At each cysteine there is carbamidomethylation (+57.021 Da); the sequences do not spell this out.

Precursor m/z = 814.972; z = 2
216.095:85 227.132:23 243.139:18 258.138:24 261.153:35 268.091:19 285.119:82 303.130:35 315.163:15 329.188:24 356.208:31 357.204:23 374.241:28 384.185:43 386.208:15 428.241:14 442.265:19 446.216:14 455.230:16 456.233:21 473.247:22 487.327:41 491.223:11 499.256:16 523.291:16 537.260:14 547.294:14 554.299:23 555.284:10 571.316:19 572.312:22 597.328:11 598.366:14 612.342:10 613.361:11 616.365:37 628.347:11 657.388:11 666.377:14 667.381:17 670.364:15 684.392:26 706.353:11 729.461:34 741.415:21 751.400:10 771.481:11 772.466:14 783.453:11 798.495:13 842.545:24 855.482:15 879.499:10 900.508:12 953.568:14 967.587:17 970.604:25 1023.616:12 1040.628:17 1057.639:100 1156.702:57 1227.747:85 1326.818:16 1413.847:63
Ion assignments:
261.153,y2
374.241,y3
487.327,y4
616.365,y5
729.461,y6
842.545,y7
970.604,y8
1057.639,y9
1156.702,y10
1227.747,y11
1326.818,y12
1413.847,y13
216.095,b2
303.130,b3
473.247,b5
572.312,b6
598.366,y5-H2O
953.568,y8-NH3
1040.628,y9-NH3
285.119,b3-H2O
384.185,b4-H2O
455.230,b5-H2O
554.299,b6-H2O
555.284,b6-NH3
329.188,SQL internal
386.208,QSVA internal
ID: SQSVAVSQLLELINK
Probability correct: 99%
Molecular formula: C71H125N19O24
Calculated monoisotopic mass: 1627.9145 Da

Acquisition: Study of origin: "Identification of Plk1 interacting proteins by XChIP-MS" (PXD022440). Sample origin: Xenopus laevis. Recorded for this sample: material: chromatin immunoprecipitate from sperm nuclei replicated in egg extract; extract: formaldehyde cross-linked chromatin immunoprecipitation, in-gel tryptic digest. Proteins were cut into peptides with trypsin. For these measurements the instrument was TripleTOF 4600.